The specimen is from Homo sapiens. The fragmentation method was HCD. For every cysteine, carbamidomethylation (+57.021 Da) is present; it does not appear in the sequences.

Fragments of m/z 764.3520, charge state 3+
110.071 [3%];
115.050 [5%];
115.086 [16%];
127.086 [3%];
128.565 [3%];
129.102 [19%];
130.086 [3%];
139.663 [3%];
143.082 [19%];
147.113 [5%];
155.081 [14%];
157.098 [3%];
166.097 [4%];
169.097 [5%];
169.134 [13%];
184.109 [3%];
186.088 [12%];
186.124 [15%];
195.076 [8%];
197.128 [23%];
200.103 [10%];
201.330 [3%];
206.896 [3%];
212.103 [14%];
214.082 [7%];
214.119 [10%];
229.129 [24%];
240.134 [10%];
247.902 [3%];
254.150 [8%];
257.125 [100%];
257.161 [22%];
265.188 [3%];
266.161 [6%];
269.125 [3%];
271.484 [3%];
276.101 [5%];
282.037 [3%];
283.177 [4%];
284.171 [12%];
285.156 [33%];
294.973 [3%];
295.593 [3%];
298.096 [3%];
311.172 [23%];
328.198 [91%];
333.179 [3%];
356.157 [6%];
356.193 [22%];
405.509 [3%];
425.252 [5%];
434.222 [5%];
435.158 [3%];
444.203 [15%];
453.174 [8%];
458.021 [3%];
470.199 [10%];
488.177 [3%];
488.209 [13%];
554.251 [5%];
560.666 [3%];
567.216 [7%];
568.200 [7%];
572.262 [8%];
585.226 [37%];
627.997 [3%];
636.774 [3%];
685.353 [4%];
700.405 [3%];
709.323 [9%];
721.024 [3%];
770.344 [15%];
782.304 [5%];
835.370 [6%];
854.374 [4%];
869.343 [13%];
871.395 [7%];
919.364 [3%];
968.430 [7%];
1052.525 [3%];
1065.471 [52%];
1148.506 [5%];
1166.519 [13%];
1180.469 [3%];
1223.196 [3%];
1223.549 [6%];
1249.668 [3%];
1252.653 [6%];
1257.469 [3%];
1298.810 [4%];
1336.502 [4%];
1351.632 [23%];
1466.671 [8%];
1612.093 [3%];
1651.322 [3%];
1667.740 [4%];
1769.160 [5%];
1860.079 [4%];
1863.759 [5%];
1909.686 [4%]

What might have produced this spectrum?
1. AAGGVPGGGSNN[Deamidated]GKTPVCHQCHK, probability 0.98

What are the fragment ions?
110.071 (immonium H); 115.086 (a2); 129.102 (y1-H2O); 130.086 (y1-NH3); 143.082 (b2); 147.113 (y1); 186.088 (int. AGG); 200.103 (b3); 212.103 (int. PGG); 214.119 (int. GGV); 229.129 (a4); 254.150 (int. GVP); 257.125 (b4); 266.161 (y2-H2O); 269.125 (int. PGGG); 284.171 (y2); 285.156 (int. AGGV); 311.172 (int. GGVP); 328.198 (a5); 356.157 (int. PGGGS); 356.193 (b5); 444.203 (y3); 470.199 (int. PGGGSN); 554.251 (y4-H2O); 572.262 (y4); 709.323 (y5); 782.304 (int. PVCHQC); 854.374 (y15-NH3^2); 869.343 (y6); 1065.471 (y8); 1148.506 (y9-H2O); 1166.519 (y9); 1351.632 (y11); 1466.671 (y12); 1667.740 (y14)

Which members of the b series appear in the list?
b2, b3, b4 and b5.

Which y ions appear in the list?
y1, y2, y3, y4, y5, y6, y8, y9, y11, y12 and y14.

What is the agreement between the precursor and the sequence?
Calculated m/z 764.3517 implies an error of +0.5 ppm.

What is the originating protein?
PDZ and LIM domain protein 7 (PDLIM7, Q9NR12), residues 265 to 287.